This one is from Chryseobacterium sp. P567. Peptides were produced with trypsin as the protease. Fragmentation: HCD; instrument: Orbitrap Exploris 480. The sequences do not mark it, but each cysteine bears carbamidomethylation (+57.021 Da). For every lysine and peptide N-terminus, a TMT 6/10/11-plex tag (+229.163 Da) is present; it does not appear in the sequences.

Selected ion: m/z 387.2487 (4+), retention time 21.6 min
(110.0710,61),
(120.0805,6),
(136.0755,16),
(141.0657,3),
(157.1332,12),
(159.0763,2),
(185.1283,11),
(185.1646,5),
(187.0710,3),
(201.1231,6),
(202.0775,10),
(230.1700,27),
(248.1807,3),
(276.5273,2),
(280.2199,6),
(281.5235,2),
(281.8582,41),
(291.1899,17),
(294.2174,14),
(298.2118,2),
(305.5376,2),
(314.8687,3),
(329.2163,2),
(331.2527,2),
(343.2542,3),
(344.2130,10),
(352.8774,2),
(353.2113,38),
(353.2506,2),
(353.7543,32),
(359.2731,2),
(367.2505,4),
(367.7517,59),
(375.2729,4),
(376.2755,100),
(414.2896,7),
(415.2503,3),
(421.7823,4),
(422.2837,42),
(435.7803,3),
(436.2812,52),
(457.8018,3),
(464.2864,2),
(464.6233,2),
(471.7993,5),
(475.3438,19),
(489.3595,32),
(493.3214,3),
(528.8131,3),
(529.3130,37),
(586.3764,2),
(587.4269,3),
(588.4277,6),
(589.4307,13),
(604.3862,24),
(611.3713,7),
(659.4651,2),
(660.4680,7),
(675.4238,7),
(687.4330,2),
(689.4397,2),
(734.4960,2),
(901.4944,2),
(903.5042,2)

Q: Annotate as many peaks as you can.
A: 376.2755 y1+ | 489.3595 y2+ | 604.3862 y3+ | 675.4238 y4+ | 587.4269 b1+ | 294.2174 b1++ | 734.4960 b2+ | 367.7517 b2++ | 436.2812 b3++ | 291.1899 b3+++ | 471.7993 b4++ | 314.8687 b4+++ | 529.3130 b5++ | 353.2113 b5+++ | 586.3764 y3-H2O+ | 159.0763 internal AD-CO | 187.0710 internal AD | 110.0710 imm. H | 120.0805 imm. F | 230.1700 whole tag

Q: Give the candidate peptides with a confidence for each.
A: KFHADIK [secure, 99%]

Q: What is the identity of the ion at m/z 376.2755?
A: The peak at m/z 376.2755 comes from y1+, that is, the last residue (K), charge 1+.

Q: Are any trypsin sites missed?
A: The count is 1, after K1.

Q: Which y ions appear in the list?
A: y1, y2, y3 and y4.